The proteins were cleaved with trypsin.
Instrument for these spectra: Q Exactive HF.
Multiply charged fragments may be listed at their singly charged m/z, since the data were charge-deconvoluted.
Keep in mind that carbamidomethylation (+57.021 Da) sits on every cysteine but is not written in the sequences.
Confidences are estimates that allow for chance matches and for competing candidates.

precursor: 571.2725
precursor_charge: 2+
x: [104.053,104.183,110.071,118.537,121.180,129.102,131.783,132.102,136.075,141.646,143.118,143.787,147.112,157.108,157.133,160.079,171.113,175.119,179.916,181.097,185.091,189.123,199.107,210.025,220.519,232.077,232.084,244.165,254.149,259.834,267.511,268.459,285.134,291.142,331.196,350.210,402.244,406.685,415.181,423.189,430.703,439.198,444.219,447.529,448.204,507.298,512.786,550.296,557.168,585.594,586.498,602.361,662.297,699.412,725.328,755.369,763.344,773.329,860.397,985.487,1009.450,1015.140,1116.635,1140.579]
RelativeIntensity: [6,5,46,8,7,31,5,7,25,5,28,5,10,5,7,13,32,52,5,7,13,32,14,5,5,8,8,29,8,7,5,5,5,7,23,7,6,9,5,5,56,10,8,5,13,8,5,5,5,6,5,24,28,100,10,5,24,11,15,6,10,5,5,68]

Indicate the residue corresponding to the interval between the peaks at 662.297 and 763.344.
Gap: 101.047 | Match: threonine (T) | Residue mass: 101.048

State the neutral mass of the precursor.
(m/z − 1.00728) × 2 = 1140.530 Da.

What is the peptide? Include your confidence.
[Gln->pyro-Glu]-QGIPTTDDSPK
Confidence in the match: 0.99

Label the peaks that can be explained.
mz,ion
129.10,y1-H2O
147.11,y1
244.17,y2
254.15,a3
331.20,y3
415.18,int. PTTD
430.70,y8++
662.30,y6
763.34,y7
860.40,y8

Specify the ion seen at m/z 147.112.
The peak at m/z 147.112 belongs to y1, i.e. the last residue (K), charge 1+.

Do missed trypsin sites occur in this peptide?
None present.

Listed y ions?
y1, y2, y3, y6, y7 and y8.

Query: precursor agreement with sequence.
Calculation gives m/z 571.2722, hence an error of +0.5 ppm.